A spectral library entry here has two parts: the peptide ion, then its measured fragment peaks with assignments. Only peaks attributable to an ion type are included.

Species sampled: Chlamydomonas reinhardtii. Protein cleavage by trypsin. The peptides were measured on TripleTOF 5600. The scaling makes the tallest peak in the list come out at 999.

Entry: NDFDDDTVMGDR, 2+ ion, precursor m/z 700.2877
230.076 333 b2
347.167 666 y3
478.212 333 y4
678.326 999 y6
793.358 333 y7
908.371 333 y8
1023.423 333 y9
ID confidence: almost certain, 99%

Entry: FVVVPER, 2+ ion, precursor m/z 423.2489
120.082 330 Imm-F
219.149 999 a2
247.143 708 b2
346.215 142 b3
401.216 570 y3
500.284 476 y4
698.422 236 y6
ID confidence: highly likely, 95%